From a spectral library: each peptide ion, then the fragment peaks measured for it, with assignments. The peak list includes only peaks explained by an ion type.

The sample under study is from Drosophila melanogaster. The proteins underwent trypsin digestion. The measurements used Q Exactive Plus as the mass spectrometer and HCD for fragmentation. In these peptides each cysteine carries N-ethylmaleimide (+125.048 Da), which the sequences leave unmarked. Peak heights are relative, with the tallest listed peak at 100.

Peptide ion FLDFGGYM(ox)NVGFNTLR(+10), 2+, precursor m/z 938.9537
{1616.749, 15} <y14>|{1354.648, 60} <y12>|{1297.624, 28} <y11>|{1290.650, 29} <y12-CH4SO>
{1240.601, 19} <y10>|{1077.540, 30} <y9>|{1013.540, 14} <y9-CH4SO>|{930.511, 32} <y8>
{816.463, 22} <y7>|{717.393, 100} <y6>|{660.371, 13} <y5>|{513.302, 21} <y4>
{399.259, 11} <y3>|{376.187, 70} <b3>|{298.212, 12} <y2>|{261.160, 30} <b2>
{233.165, 48} <a2>|{229.119, 12} <int LD>|{201.124, 12} <int LD-CO>|{185.128, 28} <y1>
{136.076, 28} <immonium Y>
How sure: 99%